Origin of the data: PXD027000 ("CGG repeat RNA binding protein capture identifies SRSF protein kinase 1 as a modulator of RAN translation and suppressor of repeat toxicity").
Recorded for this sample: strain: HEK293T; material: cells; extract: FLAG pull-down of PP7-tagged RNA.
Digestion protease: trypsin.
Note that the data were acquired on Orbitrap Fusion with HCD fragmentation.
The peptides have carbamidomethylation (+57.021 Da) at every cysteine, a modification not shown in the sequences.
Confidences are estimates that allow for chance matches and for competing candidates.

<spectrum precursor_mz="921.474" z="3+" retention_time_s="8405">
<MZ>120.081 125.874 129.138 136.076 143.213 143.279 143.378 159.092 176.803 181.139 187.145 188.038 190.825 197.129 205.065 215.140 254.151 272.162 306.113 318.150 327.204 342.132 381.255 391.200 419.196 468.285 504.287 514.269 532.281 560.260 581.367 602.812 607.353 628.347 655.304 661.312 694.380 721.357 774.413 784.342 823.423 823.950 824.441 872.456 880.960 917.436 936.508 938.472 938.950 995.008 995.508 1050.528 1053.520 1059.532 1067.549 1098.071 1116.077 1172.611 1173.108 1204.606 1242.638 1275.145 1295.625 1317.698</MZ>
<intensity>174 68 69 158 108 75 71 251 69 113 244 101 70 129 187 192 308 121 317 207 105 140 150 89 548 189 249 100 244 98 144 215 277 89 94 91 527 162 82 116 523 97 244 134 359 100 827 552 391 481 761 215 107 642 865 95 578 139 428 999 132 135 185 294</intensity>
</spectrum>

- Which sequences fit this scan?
  ITGM[Oxidation]LLEIDNSELLHMLESPESLR[Label:13C(6)] 0.99

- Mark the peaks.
  181.14 y1, 187.15 a2, 197.13 b2-H2O, 205.07 int. GM[Oxidation], 215.14 b2, 254.15 b3-H2O, 272.16 b3, 306.11 int. TGM[Oxidation], 318.15 int. GM[Oxidation]L, 381.26 y3, 391.20 a4, 419.20 b4, 468.29 b5-CH4SO, 504.29 a5, 514.27 b5-H2O, 532.28 b5, 581.37 b6-CH4SO, 602.81 y10^2, 607.35 y5, 694.38 y6, 774.41 b7, 823.42 y7, 880.96 y15^2, 936.51 y8, 938.47 y16^2, 995.01 y17^2, 995.51 y17^2 iso1, 1050.53 y9-NH3, 1059.53 y18^2, 1067.55 y9, 1116.08 y19^2, 1172.61 y20^2, 1204.61 y10, 1317.70 y11

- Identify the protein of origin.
  Polyadenylate-binding protein 1 (PABPC1, P11940), residues 581 to 604 (not unique: other genes encoding it, 1).

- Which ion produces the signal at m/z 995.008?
  mz=995.008; ion=y17^2; description=the last 17 residues (IDNSELLHMLESPESLR), charge 2+